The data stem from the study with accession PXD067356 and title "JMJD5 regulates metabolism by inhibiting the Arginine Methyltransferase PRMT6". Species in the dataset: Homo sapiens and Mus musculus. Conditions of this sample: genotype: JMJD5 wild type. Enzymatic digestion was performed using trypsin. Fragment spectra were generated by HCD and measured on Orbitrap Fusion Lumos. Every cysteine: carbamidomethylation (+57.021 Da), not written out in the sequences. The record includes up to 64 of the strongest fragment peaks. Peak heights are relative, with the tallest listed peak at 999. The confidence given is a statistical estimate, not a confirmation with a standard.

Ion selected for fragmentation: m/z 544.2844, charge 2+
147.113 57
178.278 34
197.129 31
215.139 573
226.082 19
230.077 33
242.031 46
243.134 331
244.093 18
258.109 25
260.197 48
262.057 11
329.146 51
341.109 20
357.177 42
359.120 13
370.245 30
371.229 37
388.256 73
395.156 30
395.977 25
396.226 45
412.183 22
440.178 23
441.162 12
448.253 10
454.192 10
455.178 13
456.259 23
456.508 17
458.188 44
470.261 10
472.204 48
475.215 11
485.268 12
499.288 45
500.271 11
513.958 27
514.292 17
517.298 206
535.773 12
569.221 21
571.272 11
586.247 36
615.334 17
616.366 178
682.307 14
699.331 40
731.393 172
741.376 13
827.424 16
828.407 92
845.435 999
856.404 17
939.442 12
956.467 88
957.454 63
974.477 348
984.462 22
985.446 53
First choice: LENDVEQLK
Certainty: 99%
Other possibilities: -
Mods: none; Formula: C46H78N12O18; Precursor mass error: -1.3 ppm; Share of listed intensity explained: 86%; Bonds covered: 8 of 8; Protein match: Pleckstrin homology domain-containing family A member 7 (PLEKHA7, Q6IQ23); Location: 781-789; Species: Homo sapiens; Order not fixed by the main ion series: none
Annotated peaks: 845.435 -> y_7+, 215.139 -> a_2+, 974.477 -> y_8+, 243.134 -> b_2+, 517.298 -> y_4+, 616.366 -> y_5+, 731.393 -> y_6+, 828.407 -> y_7-NH3+, 956.467 -> y_8-H2O+, 388.256 -> y_3+, 957.454 -> y_8-NH3+, 147.113 -> y_1+, 329.146 -> internal NDV, 472.204 -> b_4+, 260.197 -> y_2+, 499.288 -> y_4-H2O+, 458.188 -> internal ENDV, 357.177 -> b_3+, 371.229 -> y_3-NH3+, 230.077 -> internal ND, 370.245 -> y_3-H2O+, 258.109 -> internal EQ, 341.109 -> internal END-H2O, 226.082 -> internal EN-H2O, 244.093 -> internal EN, 827.424 -> y_7-H2O+, 682.307 -> b_6-H2O+, 359.120 -> internal END, 455.178 -> b_4-NH3+, 535.773 -> p-NH3++, 500.271 -> y_4-NH3+, 571.272 -> b_5+, 454.192 -> b_4-H2O+, 470.261 -> internal VEQL